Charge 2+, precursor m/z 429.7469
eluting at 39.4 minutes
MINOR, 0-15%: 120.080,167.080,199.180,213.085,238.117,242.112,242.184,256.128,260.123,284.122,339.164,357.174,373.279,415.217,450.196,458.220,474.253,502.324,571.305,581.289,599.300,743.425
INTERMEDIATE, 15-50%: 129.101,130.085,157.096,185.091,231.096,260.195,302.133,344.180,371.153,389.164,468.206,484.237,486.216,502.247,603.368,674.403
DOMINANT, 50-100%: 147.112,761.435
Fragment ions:
mz,ion
129.101,y1-H2O+
130.085,y1-NH3+
147.112,y1+
157.096,a2+
167.080,b2-H2O+
185.091,b2+
213.085,int(TE-H2O)
231.096,int(TE)
238.117,b3-H2O+
242.112,int(SAT-H2O)
242.184,y2-H2O+
256.128,b3+
260.123,int(SAT)
260.195,y2+
284.122,int(ATE-H2O)
302.133,int(ATE)
339.164,b4-H2O+
344.180,int(TEI)
357.174,b4+
373.279,y3+
389.164,int(SATE)
415.217,int(ATEI)
458.220,a5+
468.206,b5-H2O+
486.216,b5+
502.324,y4+
571.305,a6+
581.289,b6-H2O+
599.300,b6+
603.368,y5+
674.403,y6+
743.425,y7-H2O+
761.435,y7+
Match: PSATEIIK
Confidence in the match: 99%
Lower-ranked matches: none found
Modified residues: none | Formula: C38H67N9O13 | Monoisotopic mass: 857.4858 Da | Precursor error: -7.7 ppm | Matched intensity: 87% | Protein: Nucleolar RNA helicase 2 (DDX21, Q9NR30) | Location: 566-573 | Species: Homo sapiens | Precursor neutral mass: 857.479 Da

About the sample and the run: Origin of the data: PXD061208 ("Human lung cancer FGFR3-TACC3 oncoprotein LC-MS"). Organism: Homo sapiens. Sample conditions: strain: A549; material: cell lysate immunoprecipitate; extract: anti-FLAG immunoprecipitation. Protein cleavage by trypsin. Fragmentation by HCD; spectra measured on Orbitrap Exploris 480.